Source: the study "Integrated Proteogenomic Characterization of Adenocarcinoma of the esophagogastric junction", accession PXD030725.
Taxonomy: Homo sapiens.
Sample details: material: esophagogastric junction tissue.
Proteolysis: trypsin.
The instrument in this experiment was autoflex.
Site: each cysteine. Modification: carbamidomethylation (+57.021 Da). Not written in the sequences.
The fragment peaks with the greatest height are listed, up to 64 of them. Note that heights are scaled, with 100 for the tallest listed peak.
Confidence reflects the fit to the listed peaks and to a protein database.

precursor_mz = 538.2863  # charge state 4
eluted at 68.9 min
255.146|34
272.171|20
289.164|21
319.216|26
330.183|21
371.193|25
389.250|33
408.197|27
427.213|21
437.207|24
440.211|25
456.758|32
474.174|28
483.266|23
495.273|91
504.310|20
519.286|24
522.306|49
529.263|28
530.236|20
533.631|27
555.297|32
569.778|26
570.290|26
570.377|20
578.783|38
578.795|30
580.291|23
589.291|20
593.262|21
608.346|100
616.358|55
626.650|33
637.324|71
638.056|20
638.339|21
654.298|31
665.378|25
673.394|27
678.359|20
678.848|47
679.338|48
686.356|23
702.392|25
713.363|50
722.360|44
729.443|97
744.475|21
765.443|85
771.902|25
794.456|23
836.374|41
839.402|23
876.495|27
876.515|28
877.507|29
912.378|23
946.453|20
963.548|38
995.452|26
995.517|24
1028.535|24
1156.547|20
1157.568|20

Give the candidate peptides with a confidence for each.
{"HIPFLVSSIEDFKDHIPR": "very high, 99%"}

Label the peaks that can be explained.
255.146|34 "y2-NH3"
272.171|20 "y2"
289.164|21 "unknown"
319.216|26 "unknown"
330.183|21 "unknown"
371.193|25 "unknown"
389.250|33 "unknown"
408.197|27 "unknown"
427.213|21 "unknown"
437.207|24 "unknown"
440.211|25 "unknown"
456.758|32 "y7²⁺"
474.174|28 "unknown"
483.266|23 "unknown"
495.273|91 "b4"
504.310|20 "unknown"
519.286|24 "unknown"
522.306|49 "y4"
529.263|28 "unknown"
530.236|20 "unknown"
533.631|27 "unknown"
555.297|32 "unknown"
569.778|26 "y9-H2O²⁺"
570.290|26 "unknown"
570.377|20 "unknown"
578.783|38 "unknown"
578.795|30 "y9²⁺"
580.291|23 "unknown"
589.291|20 "b15³⁺"
593.262|21 "unknown"
608.346|100 "b5"
616.358|55 "unknown"
626.650|33 "unknown"
637.324|71 "unknown"
638.056|20 "unknown"
638.339|21 "unknown"
654.298|31 "unknown"
665.378|25 "unknown"
673.394|27 "unknown"
678.359|20 "unknown"
678.848|47 "y11²⁺"
679.338|48 "unknown"
686.356|23 "unknown"
702.392|25 "unknown"
713.363|50 "y12-H2O²⁺"
722.360|44 "y12²⁺"
729.443|97 "unknown"
744.475|21 "unknown"
765.443|85 "y6"
771.902|25 "y13²⁺"
794.456|23 "b7"
836.374|41 "unknown"
839.402|23 "unknown"
876.495|27 "unknown"
876.515|28 "unknown"
877.507|29 "unknown"
912.378|23 "unknown"
946.453|20 "unknown"
963.548|38 "unknown"
995.452|26 "unknown"
995.517|24 "unknown"
1028.535|24 "unknown"
1156.547|20 "unknown"
1157.568|20 "unknown"

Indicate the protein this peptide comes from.
Nck-associated protein 1 (NCKAP1, Q9Y2A7), residues 931 to 948.